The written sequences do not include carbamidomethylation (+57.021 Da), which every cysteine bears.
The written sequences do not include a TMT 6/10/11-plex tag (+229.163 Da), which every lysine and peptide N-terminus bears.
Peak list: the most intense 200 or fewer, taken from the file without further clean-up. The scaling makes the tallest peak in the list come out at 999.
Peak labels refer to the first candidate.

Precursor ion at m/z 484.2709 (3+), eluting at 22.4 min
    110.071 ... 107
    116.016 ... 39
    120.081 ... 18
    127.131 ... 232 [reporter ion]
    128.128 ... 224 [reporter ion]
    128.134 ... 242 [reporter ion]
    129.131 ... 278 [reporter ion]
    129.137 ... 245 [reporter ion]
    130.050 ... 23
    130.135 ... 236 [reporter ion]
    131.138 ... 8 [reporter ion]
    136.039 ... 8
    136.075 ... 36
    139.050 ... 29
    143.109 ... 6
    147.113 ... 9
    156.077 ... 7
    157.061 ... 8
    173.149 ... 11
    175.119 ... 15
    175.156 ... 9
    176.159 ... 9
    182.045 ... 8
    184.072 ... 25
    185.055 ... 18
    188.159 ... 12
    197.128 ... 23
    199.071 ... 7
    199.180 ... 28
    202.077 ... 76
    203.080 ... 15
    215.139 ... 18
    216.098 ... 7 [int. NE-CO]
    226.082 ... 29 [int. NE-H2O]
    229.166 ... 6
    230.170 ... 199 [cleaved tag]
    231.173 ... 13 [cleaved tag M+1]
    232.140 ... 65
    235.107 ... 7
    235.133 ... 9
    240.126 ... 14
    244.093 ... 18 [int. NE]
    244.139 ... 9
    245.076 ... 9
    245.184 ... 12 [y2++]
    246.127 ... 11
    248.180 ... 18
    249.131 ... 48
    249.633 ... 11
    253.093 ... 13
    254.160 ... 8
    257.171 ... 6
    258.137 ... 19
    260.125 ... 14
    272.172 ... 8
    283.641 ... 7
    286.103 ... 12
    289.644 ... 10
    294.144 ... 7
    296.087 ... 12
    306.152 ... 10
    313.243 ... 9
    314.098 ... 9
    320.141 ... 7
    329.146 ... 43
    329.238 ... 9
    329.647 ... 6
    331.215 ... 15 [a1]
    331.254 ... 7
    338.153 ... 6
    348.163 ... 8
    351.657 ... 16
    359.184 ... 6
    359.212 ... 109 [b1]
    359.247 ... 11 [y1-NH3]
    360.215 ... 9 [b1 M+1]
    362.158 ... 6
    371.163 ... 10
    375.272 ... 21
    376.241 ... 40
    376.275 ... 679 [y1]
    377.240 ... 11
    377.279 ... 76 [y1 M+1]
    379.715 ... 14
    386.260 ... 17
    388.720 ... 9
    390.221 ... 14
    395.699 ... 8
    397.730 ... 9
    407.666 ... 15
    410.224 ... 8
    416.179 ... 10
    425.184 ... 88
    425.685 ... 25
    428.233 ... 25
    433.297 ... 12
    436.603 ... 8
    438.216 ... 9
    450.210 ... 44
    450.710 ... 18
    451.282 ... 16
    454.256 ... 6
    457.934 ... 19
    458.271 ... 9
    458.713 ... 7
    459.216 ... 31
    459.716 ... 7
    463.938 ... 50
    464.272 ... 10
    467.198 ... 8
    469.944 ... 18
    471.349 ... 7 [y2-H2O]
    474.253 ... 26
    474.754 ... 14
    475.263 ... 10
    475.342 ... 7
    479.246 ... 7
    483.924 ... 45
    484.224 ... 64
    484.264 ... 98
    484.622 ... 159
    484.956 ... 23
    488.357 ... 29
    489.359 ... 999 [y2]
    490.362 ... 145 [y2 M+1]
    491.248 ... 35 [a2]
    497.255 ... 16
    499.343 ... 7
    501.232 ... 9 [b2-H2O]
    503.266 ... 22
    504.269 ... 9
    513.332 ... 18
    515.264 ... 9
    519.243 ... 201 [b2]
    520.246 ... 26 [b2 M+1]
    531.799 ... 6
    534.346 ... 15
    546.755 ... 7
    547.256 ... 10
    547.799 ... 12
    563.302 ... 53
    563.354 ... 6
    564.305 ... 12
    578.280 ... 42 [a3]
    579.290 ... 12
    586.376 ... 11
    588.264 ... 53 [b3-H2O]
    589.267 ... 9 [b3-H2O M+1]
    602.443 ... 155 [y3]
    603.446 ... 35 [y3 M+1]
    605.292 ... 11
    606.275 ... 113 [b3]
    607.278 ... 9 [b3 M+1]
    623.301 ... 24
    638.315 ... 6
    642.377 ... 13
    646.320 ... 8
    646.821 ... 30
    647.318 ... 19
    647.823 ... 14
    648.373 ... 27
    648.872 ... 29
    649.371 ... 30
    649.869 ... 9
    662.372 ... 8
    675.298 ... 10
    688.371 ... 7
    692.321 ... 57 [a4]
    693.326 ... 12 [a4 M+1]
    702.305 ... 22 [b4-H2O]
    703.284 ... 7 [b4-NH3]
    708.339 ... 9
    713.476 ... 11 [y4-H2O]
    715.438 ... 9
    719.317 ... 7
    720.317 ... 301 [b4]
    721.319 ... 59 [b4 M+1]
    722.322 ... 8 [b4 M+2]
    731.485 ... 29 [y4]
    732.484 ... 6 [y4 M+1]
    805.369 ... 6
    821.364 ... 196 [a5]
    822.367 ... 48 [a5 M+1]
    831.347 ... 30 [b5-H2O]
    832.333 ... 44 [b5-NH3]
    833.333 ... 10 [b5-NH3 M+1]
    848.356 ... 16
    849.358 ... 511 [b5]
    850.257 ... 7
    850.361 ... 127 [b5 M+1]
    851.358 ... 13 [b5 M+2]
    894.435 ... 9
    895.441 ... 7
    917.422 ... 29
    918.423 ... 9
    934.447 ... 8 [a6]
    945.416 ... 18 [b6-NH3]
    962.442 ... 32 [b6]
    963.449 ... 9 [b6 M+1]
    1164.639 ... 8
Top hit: ECSNEIIK
Confidence: very strong
Modifications: only the fixed ones
Precursor mass error: +0.4 ppm
Precursor neutral mass: 1449.791 Da
Stretches of unproven order: none

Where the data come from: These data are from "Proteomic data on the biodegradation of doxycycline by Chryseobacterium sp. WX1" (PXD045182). This one is from Chryseobacterium sp. P567. Conditions of this sample: strain: WX1; material: cells; time: 24 h; medium: doxycycline degradation medium. Digest: trypsin. MS instrument: Orbitrap Exploris 480 | fragmentation: HCD.